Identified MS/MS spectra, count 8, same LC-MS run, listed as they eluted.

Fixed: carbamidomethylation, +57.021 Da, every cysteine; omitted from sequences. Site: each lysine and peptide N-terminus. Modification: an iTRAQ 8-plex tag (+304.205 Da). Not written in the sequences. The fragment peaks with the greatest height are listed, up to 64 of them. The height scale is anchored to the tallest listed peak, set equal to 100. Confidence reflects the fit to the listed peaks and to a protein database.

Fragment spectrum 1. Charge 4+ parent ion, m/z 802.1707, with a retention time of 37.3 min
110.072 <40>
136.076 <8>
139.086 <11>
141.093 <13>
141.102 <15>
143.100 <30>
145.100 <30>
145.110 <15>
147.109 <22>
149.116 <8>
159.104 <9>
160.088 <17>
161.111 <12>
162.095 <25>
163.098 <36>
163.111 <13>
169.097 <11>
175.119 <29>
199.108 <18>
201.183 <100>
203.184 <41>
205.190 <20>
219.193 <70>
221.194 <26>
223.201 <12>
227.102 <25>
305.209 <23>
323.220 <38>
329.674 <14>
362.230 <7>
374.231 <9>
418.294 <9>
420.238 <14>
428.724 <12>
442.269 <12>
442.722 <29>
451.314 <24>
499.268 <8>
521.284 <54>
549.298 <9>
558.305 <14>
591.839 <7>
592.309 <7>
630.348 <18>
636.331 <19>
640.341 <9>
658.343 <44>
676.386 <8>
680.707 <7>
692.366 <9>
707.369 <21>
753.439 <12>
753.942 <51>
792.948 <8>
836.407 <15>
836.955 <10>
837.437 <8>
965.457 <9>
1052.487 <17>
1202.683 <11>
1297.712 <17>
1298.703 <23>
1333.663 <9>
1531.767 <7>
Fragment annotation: [(521.284, "b2"), (658.343, "b3"), (110.072, "imm(H)"), (442.722, "b5²⁺"), (175.119, "y1"), (707.369, "y7"), (636.331, "y6"), (630.348, "a3"), (1052.487, "y10"), (836.407, "y8"), (558.305, "b10³⁺"), (329.674, "b3²⁺"), (836.955, "b10²⁺"), (549.298, "y5"), (965.457, "y9"), (1333.663, "y13"), (640.341, "b3-H2O"), (499.268, "b6²⁺"), (592.309, "b8²⁺"), (1531.767, "y15")]
Sequences that fit: {"TDHPEIGEGKPTPALSEEASSSSIR isolated at M+2": 0.98}
Molecular formula: C122[13C]14H223N37[15N]2O49
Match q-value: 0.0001
From protein: MICOS complex subunit MIC60 (IMMT, Q16891)
Taxon: Homo sapiens
Residues whose order the peaks leave open: T1-D2, P4-E5, G7-E8, G9-K10, P11-T12, P13-L15, S21-I24

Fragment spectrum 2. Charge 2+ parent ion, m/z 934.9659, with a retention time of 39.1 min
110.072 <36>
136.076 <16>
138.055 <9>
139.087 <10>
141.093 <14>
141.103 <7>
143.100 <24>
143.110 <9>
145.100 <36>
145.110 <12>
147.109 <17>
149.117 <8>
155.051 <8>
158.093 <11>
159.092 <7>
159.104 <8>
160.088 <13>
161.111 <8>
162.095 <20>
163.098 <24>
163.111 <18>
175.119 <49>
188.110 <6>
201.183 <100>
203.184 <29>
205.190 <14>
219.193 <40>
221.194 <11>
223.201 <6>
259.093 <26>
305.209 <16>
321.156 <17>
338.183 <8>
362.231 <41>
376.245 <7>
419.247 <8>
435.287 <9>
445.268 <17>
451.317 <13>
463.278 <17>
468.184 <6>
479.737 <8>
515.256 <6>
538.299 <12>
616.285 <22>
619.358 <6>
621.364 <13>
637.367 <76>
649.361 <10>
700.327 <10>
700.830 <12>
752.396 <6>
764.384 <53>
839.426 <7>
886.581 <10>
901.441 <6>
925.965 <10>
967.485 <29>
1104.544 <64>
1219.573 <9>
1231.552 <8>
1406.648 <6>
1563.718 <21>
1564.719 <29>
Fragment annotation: [(637.367, "y5"), (1104.544, "y10"), (764.384, "b4"), (175.119, "y1"), (362.231, "b1"), (110.072, "imm(H)"), (967.485, "y9"), (616.285, "b9²⁺"), (321.156, "y2-NH3"), (445.268, "b2-H2O"), (463.278, "b2"), (136.076, "imm(Y)"), (621.364, "a3"), (700.830, "b11-H2O²⁺ isotope"), (538.299, "y4"), (158.093, "y1-NH3"), (700.327, "b11-H2O²⁺"), (649.361, "b3"), (1219.573, "y11"), (435.287, "a2"), (338.183, "y2"), (839.426, "y7"), (159.092, "imm(W)"), (901.441, "b5"), (619.358, "y5-H2O"), (515.256, "b7²⁺"), (752.396, "y6")]
Sequences that fit: {"GTWDHGASDVSLYR isolated at M+1": 0.99}
Molecular formula: C75[13C]7H122N23[15N]O26
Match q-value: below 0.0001
From protein: Collagen alpha-1(XII) chain (COL12A1, Q99715)
Taxon: Homo sapiens
Residues whose order the peaks leave open: G6-A7, S11-L12

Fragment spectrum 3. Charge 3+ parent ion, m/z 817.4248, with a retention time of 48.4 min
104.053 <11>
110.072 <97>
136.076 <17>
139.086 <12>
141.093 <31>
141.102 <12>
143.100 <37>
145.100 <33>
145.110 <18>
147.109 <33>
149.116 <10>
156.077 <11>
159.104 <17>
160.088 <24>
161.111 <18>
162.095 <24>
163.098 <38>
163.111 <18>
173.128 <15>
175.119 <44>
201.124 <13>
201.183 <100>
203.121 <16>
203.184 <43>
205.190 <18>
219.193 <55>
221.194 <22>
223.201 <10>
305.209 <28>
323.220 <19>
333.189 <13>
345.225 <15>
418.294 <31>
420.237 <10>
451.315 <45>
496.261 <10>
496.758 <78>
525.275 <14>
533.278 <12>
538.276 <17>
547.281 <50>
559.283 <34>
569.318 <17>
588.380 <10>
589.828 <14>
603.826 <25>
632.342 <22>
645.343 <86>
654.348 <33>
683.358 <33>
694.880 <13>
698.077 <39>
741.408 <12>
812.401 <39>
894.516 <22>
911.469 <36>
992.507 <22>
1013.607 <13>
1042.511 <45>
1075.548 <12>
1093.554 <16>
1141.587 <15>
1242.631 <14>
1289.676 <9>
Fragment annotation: [(110.072, "imm(H)"), (645.343, "b9-H2O²⁺"), (496.758, "b6²⁺"), (547.281, "b7²⁺"), (1042.511, "y9"), (175.119, "y1"), (812.401, "y7"), (911.469, "y8"), (683.358, "y6"), (654.348, "b9²⁺"), (603.826, "b8²⁺"), (992.507, "b6"), (569.318, "y5"), (538.276, "b7-H2O²⁺"), (1093.554, "b7"), (173.128, "internal TV-CO"), (1141.587, "y10"), (345.225, "y3"), (1242.631, "y11"), (201.124, "internal TV"), (694.880, "b10-H2O²⁺"), (1075.548, "b7-H2O"), (104.053, "imm(M)"), (1289.676, "b9-H2O")]
Sequences that fit: {"MRPSTDTITVMVENSHGLR isolated at M+2": 0.99}
Molecular formula: C95[13C]7H174N31[15N]O33S2
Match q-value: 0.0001
Residues whose order the peaks leave open: M1-D6, S15-H16, G17-L18

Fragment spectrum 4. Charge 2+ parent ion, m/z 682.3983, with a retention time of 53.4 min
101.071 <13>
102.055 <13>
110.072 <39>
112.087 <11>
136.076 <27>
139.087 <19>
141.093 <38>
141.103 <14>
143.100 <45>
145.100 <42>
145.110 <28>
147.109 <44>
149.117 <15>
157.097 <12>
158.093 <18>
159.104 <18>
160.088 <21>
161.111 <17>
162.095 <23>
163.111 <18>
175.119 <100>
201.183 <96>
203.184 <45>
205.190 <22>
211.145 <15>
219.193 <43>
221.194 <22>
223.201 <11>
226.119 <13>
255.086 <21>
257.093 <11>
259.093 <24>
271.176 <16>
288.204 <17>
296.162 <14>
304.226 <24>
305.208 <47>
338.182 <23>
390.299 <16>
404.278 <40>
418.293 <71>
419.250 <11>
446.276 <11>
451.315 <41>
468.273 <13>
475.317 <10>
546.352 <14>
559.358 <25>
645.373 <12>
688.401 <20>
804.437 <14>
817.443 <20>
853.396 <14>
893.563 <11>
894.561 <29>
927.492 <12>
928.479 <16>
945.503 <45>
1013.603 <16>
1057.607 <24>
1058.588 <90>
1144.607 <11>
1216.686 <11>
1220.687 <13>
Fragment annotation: [(175.119, "y1"), (418.293, "b1"), (945.503, "y8"), (559.358, "y5"), (688.401, "y6"), (817.443, "y7"), (158.093, "y1-NH3"), (288.204, "y2"), (271.176, "y2-NH3"), (928.479, "y8-NH3"), (390.299, "a1"), (546.352, "b2"), (804.437, "b4"), (102.055, "imm(E)"), (101.071, "imm(Q)"), (927.492, "y8-H2O"), (112.087, "imm(R-NH3)"), (446.276, "y4")]
Sequences that fit: {"IQEELSALR isolated at M+1": 0.99}
Molecular formula: C52[13C]7H103N16[15N]O19
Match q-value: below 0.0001
From protein: SUN domain-containing protein 2 (SUN2, Q9UH99)
Taxon: Homo sapiens
Residues whose order the peaks leave open: S6-A7

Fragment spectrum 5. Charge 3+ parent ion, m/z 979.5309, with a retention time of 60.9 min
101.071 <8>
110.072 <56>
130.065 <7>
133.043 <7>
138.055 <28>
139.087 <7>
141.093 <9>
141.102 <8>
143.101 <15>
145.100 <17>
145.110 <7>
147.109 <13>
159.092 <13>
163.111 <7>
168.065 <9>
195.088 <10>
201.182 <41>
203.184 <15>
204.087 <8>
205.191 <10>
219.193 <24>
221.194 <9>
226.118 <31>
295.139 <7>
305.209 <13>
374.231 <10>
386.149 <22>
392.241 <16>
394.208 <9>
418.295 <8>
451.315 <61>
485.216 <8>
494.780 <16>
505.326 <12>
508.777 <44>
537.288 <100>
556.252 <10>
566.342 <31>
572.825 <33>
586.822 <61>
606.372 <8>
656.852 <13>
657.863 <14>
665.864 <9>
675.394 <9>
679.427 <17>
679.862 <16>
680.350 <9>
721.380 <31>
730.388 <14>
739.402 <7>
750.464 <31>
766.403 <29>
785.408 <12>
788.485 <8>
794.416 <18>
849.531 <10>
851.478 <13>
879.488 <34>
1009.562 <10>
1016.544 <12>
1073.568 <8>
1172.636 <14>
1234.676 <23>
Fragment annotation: [(537.288, "b7²⁺"), (451.315, "y1"), (586.822, "b8²⁺"), (110.072, "imm(H)"), (508.777, "b6²⁺"), (879.488, "b5"), (721.380, "b10-H2O²⁺"), (226.118, "internal PQ"), (566.342, "y2"), (750.464, "y4"), (766.403, "b4"), (1234.676, "y8"), (386.149, "internal PQC"), (794.416, "b11²⁺"), (679.427, "y3"), (392.241, "b1"), (679.862, "b9²⁺"), (730.388, "b10²⁺"), (1172.636, "b8"), (305.209, "intact tag"), (159.092, "imm(W)"), (785.408, "b11-H2O²⁺"), (505.326, "b2"), (1016.544, "b6"), (1009.562, "y6"), (195.088, "internal HG"), (556.252, "internal PQCVA"), (849.531, "y5"), (665.864, "y9-NH3²⁺"), (1073.568, "b7"), (606.372, "b3"), (101.071, "imm(Q)"), (485.216, "internal PQCV"), (133.043, "imm(C(cam))")]
Sequences that fit: {"SITCIHGVWTQLPQCVAIDK isolated at M+2": 0.99}
Molecular formula: C116[13C]14H212N34[15N]2O36S2
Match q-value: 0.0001
From protein: Complement factor H (CFH, P08603)
Taxon: Homo sapiens
Residues whose order the peaks leave open: P13-Q14

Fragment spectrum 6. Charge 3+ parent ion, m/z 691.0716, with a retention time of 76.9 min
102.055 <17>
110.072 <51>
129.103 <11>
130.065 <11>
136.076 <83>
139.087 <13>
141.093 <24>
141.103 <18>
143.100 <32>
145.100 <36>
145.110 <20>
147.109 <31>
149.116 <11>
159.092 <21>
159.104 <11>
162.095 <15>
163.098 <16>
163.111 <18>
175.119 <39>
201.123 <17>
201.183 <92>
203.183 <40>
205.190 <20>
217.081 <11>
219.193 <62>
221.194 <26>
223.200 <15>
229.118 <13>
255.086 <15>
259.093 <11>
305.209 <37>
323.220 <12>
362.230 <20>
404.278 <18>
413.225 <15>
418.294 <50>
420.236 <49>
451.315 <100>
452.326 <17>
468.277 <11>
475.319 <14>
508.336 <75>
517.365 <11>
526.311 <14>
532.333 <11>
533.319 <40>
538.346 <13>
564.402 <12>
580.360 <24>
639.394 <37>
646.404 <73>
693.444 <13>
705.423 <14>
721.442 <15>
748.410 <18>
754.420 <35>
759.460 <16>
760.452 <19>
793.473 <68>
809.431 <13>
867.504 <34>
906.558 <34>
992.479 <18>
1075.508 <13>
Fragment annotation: [(451.315, "y1"), (508.336, "y2"), (646.404, "b3"), (793.473, "b4"), (420.236, "b1"), (533.319, "b2"), (305.209, "intact tag"), (906.558, "b5"), (721.442, "y4")]
Sequences that fit: {"DIIFLLDGSANVGK isolated at M+1": 0.99}
Molecular formula: C80[13C]14H156N22[15N]2O27
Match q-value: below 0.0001
From protein: Collagen alpha-3(VI) chain (COL6A3, P12111)
Taxon: Homo sapiens
Residues whose order the peaks leave open: L6-A10, N11-V12

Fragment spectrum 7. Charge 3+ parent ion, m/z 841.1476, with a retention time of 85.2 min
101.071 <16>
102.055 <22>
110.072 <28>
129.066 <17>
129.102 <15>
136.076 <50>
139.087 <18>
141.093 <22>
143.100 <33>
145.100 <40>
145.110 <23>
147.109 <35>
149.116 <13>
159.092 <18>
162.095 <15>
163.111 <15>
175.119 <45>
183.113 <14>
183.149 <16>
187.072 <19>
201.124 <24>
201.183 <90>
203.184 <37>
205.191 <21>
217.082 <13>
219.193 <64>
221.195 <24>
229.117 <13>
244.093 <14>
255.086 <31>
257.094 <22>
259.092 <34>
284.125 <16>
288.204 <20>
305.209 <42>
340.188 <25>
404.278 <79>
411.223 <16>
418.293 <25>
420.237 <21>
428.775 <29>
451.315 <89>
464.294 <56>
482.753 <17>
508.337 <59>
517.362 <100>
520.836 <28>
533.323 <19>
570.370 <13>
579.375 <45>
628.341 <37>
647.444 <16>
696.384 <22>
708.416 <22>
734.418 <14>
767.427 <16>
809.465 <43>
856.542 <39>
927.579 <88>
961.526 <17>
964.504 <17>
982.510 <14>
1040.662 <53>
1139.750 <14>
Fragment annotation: [(517.362, "b2"), (451.315, "y1"), (927.579, "b6"), (404.278, "b1"), (508.337, "y2"), (1040.662, "b7"), (579.375, "y3"), (809.465, "y5"), (305.209, "intact tag"), (856.542, "b5"), (340.188, "internal PLE"), (708.416, "y4"), (102.055, "imm(E)"), (411.223, "internal PLEA"), (244.093, "internal DAG")]
Sequences that fit: {"VLPLEALVTDAGEVTEAGK isolated at M+1": 0.99}
Molecular formula: C98[13C]14H190N26[15N]2O36
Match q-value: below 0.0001
From protein: Stalled ribosome sensor GCN1 (GCN1, Q92616)
Taxon: Homo sapiens
Residues whose order the peaks leave open: P3-E5, V8-V14

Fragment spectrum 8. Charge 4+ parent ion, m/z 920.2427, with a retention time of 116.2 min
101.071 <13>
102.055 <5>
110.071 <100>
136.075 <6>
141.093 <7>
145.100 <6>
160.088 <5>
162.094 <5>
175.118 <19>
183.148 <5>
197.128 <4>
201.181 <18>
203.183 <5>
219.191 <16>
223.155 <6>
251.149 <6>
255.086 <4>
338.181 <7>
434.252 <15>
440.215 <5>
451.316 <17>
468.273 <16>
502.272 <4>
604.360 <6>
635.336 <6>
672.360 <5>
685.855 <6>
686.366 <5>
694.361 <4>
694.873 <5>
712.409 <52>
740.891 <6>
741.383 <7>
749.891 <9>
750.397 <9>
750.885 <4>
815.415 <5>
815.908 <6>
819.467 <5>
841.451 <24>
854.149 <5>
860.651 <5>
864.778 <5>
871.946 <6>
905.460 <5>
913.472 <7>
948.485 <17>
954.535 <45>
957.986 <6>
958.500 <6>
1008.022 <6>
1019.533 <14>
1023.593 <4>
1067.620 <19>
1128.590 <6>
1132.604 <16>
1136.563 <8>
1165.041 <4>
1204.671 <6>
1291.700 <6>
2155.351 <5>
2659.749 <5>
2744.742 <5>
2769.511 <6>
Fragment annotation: [(110.071, "imm(H)"), (712.409, "y7"), (954.535, "y9"), (841.451, "y8"), (1067.620, "y10"), (175.118, "y1"), (948.485, "b6"), (1132.604, "b8"), (434.252, "b1"), (1019.533, "b7"), (101.071, "imm(Q)"), (750.397, "b11²⁺ isotope"), (749.891, "b11²⁺"), (741.383, "b11-NH3²⁺"), (338.181, "internal ISH"), (913.472, "b14-H2O²⁺"), (685.855, "b10²⁺"), (957.986, "b15²⁺"), (1204.671, "y11"), (871.946, "b13²⁺"), (223.155, "internal LH-CO"), (1291.700, "y12"), (958.500, "y18-NH3²⁺"), (604.360, "b3"), (740.891, "b11-H2O²⁺"), (251.149, "internal LH"), (635.336, "b9²⁺"), (815.415, "b12²⁺"), (102.055, "imm(E)"), (819.467, "b5"), (502.272, "y5")]
Sequences that fit: {"EGISQEALHTQMLTAVQEISHLIEPLANAAR isolated at M+3": 0.95}
Molecular formula: C152[13C]7H264N45[15N]O51S
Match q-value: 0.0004
From protein: Talin-1 (TLN1, Q9Y490)
Taxon: Homo sapiens
Residues whose order the peaks leave open: G2-I3, S4-Q5, T14-A15, V16-I19, P25-L26, A27-A30

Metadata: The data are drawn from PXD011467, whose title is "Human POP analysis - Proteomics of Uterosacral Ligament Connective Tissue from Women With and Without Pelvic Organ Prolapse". Material from Homo sapiens was analysed. Sample conditions: material: uterosacral ligament connective tissue. The sample was digested using trypsin. These spectra were measured on Q Exactive.